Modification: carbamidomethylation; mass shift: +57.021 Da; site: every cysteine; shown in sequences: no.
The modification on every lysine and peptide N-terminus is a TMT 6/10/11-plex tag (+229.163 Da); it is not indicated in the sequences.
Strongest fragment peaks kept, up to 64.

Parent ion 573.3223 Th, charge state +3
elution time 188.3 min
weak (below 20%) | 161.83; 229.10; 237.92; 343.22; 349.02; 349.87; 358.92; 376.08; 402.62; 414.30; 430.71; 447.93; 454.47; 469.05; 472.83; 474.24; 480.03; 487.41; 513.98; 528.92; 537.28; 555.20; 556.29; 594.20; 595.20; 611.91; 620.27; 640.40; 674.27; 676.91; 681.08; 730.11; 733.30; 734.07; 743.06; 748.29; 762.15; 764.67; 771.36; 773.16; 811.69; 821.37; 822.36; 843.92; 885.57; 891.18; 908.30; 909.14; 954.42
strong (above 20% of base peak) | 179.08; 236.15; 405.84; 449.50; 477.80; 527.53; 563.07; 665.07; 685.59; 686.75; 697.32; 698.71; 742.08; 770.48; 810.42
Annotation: 742.08 b13++; 685.59 b12++; 236.15 y2; 527.53 b9++ or b3; 770.48 b14++; 405.84 b6++; 697.32 b5; 665.07 y6; 179.08 y1; 563.07 b10++; 449.50 b7++; 810.42 b6; 477.80 b8++; 821.37 y8; 469.05 b8-H2O++; 594.20 y5; 414.30 b2; 480.03 y4; 620.27 b11++; 349.02 y3; 908.30 y9; 343.22 b1; 954.42 b8; 595.20 y5 iso1; 640.40 b4; 822.36 y8 iso1
Best match: LALLGISGVANMLGC
Reliability: 99%
Elemental formula: C72[13C]4H133N18[15N]O21S2
Calculated monoisotopic mass: 1716.9469 Da
Bonds covered: 13 of 14
Protein: Trehalase (PAPYR_6111, A0ABQ8UFV5)
Protein positions: 922-936
Organism: Paratrimastix pyriformis
Stretches of unproven order: none

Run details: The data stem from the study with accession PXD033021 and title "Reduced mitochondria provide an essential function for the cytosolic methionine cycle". Biological source: Paratrimastix pyriformis. Conditions of this sample: material: cells; tmt channels: differential centrifugation subcellular fractions (LOPIT). Protein cleavage by trypsin. Mass spectrometer Orbitrap Fusion, fragmentation CID. The fragment scans are low resolution (about ±0.5 m/z).